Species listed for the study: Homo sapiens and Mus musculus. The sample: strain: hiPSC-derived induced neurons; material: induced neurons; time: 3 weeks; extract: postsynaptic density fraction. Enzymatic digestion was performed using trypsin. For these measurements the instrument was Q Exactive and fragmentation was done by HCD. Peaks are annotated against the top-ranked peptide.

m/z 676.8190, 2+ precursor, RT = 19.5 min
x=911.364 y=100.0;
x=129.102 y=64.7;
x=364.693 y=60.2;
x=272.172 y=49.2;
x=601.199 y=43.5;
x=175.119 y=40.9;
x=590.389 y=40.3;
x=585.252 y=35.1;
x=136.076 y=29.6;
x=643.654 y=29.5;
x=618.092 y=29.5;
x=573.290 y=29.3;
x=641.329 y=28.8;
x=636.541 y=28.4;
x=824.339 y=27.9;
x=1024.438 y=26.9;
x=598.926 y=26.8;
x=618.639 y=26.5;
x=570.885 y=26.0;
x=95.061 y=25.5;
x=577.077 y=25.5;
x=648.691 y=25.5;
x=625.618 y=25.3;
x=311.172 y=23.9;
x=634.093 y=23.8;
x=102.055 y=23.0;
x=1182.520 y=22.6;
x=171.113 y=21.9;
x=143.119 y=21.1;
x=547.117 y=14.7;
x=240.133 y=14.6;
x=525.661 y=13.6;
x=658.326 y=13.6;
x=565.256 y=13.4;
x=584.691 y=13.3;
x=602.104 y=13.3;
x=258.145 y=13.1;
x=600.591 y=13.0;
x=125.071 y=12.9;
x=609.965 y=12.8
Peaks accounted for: 911.364 (y9), 175.119 (y1), 824.339 (y8), 311.172 (b4-H2O), 102.055 (imm. E), 1182.520 (y12), 171.113 (b2), 143.119 (a2), 240.133 (b3-H2O), 258.145 (b3)
Best match: VASALSSGSESSDR
How sure: probable
Formula: C52H89N17O25; Theoretical neutral mass: 1351.6216 Da; Bonds covered: 5 of 13; Protein: Adenomatous polyposis coli protein 2 (APC2, O95996); Position in protein: 1975-1988; Observed mass: 1351.623 Da; Residues the ladder does not order: V1-A2, A4-L5, S7-D13